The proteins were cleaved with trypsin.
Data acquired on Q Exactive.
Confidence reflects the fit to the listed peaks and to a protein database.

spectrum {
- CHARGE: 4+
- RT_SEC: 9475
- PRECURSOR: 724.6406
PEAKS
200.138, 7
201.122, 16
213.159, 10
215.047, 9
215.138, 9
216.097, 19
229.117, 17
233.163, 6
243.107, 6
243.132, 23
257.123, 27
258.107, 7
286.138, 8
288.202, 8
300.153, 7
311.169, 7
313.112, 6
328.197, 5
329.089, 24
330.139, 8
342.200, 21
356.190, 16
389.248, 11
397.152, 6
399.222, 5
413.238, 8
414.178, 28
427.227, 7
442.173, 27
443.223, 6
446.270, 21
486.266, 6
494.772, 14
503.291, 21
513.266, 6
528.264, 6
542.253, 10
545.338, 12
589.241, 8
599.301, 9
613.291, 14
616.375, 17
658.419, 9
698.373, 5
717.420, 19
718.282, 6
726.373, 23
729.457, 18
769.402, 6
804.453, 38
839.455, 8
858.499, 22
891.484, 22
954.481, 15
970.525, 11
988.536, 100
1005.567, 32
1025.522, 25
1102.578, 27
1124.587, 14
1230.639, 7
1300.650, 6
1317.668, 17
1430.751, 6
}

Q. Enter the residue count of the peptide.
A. Its length is 28 residues.

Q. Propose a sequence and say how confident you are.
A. AGQVADAILDAVIEVLSQNPSSTLNTIR 99%

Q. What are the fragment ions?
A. 988.54 y9, 804.45 y7, 1102.58 y10, 257.12 b3, 1025.52 b11, 243.13 int IE, 726.37 b8, 891.48 y8, 342.20 int ILD, 503.29 y4, 717.42 y6, 216.10 int SQ, 229.12 int LD, 616.38 y5, 1317.67 y12, 356.19 b4, 201.12 int LS, 954.48 b10, 1124.59 b12, 494.77 y9^2, 613.29 b7, 389.25 y3, 970.53 y9-H2O, 542.25 b6, 213.16 int VI, 215.14 int TL, 330.14 int SQN, 288.20 y2, 413.24 int DAIL, 839.46 b9, 286.14 int VAD, 427.23 b5, 300.15 int DAI, 258.11 int ADA, 1230.64 y11, 243.11 int QN, 486.27 y4-NH3, 1300.65 y12-NH3, 1430.75 y13, 443.22 int LSQN, 399.22 int LDAV, 328.20 a4

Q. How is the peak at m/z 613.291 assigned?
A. The ion b7 gives the peak at m/z 613.291; it corresponds to the first 7 residues (AGQVADA), charge 1+.